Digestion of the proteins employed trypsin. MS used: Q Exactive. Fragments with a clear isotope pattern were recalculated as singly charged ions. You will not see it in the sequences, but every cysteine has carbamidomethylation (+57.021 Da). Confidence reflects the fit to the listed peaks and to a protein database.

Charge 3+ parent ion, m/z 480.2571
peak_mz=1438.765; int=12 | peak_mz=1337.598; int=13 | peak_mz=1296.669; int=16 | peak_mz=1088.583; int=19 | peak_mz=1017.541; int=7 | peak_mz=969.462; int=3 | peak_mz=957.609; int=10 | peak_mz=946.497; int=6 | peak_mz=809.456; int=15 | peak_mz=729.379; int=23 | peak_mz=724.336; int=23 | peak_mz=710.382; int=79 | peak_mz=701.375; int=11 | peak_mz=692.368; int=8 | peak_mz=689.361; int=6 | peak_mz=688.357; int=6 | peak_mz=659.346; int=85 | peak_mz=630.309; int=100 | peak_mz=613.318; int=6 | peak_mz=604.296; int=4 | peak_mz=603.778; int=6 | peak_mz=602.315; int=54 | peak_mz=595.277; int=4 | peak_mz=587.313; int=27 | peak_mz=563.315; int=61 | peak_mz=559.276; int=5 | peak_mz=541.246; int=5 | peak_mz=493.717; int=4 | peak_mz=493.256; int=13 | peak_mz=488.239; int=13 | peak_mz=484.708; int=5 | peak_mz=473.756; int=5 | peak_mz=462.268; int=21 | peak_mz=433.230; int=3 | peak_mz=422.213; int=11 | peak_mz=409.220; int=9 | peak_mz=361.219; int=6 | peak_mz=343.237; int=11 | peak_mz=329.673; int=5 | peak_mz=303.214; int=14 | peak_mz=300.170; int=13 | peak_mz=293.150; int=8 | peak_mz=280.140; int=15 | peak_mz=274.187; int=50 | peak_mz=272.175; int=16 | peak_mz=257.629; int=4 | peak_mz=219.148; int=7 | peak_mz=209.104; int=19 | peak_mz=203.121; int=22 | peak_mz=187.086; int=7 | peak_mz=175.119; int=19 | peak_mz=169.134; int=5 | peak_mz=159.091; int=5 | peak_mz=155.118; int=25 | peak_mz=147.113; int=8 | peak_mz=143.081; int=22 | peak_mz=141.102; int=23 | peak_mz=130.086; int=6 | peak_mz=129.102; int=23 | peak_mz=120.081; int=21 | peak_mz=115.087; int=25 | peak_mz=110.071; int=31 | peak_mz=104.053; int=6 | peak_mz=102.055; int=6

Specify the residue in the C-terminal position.
R, that is, arginine.

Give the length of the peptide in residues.
It contains 14 residues.

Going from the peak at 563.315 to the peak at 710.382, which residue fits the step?
gap=147.067; residue=phenylalanine (F); residue mass=147.068

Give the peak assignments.
imm(H) 110.071, a2 115.087, imm(F) 120.081, b2 143.081, y1 175.119, int(AH) 209.104, int(AAH) 280.140, y3 361.219, y11^3+ 409.220, b5 422.213, y4 462.268, y8^2+ 473.756, b6 493.256, y5 563.315, a7 602.315, y11^2+ 613.318, b7 630.309, y6-H2O 692.368, y6 710.382, b8 729.379, y7 809.456, y8 946.497, y9 1017.541, y10 1088.583, y12 1296.669

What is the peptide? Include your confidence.
  AAAHAAHVFTTVSR | firm